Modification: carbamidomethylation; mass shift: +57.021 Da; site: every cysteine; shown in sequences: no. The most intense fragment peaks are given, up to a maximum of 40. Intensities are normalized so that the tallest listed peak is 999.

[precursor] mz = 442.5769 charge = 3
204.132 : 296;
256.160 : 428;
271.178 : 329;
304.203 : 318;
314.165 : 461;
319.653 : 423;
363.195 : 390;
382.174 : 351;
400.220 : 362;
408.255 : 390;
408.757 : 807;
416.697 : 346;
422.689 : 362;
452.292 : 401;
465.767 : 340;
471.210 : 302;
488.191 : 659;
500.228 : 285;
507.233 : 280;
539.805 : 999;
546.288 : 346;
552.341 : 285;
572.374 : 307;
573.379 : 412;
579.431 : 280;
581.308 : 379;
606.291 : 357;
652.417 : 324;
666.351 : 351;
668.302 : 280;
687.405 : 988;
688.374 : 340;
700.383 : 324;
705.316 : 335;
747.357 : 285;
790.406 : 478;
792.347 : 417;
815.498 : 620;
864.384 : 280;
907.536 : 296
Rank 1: TFFDKDGAIAIK
Assignment confidence: probable, 90%
Theoretical neutral mass: 1324.7027 Da
Precursor mass error: +4.6 ppm
Intensity explained: 18%
Backbone bonds with an ion: 4 of 11
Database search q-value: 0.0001
Measured neutral mass: 1324.709 Da
Peaks accounted for: y8^2 at 408.255, y9^2 at 465.767, y6 at 572.374, y7 at 687.405, y8 at 815.498, b8-H2O at 864.384

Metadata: The sample analysed here came from Flavobacterium johnsoniae. Sample details: medium: CYE medium. For digestion, trypsin was used. Instrument for these spectra: timsTOF Pro.